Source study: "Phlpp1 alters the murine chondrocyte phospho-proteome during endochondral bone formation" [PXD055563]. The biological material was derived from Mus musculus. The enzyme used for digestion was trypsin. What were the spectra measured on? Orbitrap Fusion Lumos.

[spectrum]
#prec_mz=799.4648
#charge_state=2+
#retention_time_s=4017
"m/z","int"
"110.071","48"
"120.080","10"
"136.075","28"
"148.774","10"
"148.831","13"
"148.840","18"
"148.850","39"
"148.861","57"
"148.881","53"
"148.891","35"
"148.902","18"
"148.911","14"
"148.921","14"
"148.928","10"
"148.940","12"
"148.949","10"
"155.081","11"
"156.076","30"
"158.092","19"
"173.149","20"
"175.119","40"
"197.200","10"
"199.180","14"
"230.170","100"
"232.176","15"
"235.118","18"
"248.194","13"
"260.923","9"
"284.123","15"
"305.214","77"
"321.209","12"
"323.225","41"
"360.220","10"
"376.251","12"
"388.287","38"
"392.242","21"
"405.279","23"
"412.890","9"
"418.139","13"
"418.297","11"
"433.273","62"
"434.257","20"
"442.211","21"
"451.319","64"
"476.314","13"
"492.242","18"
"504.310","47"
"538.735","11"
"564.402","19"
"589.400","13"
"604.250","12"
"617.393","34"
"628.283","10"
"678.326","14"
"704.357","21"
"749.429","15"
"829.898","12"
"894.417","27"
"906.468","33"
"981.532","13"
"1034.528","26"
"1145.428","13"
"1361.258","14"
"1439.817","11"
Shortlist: {"[TMTpro]-QALC[Carbamidomethyl]EQLK[TMTpro]": "very high, 98%"}
Monoisotopic mass: 1596.9155 Da | Mass error: -0.3 ppm | Share of listed intensity explained: 29% | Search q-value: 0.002 | Organism: Mus musculus
Explained peaks:
tag ion	305.21
a1	405.28
int(C[Carbamidomethyl]EQ)	418.14
b1	433.27
y1	451.32
a2	476.31
b2	504.31
y2	564.40
a3	589.40
b3	617.39
b5	906.47
y5	981.53
b6	1034.53